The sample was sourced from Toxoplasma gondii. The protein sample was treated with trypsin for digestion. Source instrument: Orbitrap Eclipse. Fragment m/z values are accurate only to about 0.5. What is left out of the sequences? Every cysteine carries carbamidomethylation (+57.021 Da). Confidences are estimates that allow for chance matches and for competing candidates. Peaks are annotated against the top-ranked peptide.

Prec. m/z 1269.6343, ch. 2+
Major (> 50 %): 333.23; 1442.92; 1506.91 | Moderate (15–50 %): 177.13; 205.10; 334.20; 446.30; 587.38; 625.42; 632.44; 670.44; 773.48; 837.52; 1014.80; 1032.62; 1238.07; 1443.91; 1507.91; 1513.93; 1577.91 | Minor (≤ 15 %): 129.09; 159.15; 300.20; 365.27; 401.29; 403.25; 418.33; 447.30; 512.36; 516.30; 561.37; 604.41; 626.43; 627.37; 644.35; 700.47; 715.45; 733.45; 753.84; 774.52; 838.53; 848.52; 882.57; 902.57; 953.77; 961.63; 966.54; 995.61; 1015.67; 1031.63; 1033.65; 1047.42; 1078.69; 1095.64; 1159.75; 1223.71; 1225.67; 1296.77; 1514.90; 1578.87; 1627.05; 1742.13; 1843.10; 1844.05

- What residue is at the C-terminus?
  K, that is, lysine.

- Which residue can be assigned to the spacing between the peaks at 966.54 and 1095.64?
  Between the peaks lies a gap of 129.10, matching glutamate (E), for which the residue mass is 129.04.

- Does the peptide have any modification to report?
  Yes: oxidation on M19.

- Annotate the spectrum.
  365.27 is y3 +FAK, 512.36 is y4 +M[Oxidation], 625.42 is y5 +L, 837.52 is y7 +PD, 966.54 is y8 +E, 1095.64 is y9 +E, 1223.71 is y10 +K, 1506.91 is y13 +PSV, 753.84 is y13 2+, 1577.91 is y14 +A, 1047.42 is y18 2+, 205.10 is b2 +GF, 333.23 is b3 +Q, 446.30 is b4 +I, 632.44 is b5 +W, 733.45 is b6 +T, 848.52 is b7 +D, 961.63 is b8 +L, 1032.62 is b9 +A, 715.45 is b6-H2O, 177.13 is a2, 418.33 is a4, 604.41 is a5, 159.15 is immonium W, 447.30 is b4 isotope, 626.43 is y5 isotope, 838.53 is y7 isotope, 1033.65 is b9 isotope, 1507.91 is y13 isotope, 1578.87 is y14 isotope

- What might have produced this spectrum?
  GFQIWTDLAPSVKEEPDLM[Oxidation]FAK
Confidence: 99%

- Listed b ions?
  b2, b3, b4, b5, b6, b7, b8 and b9.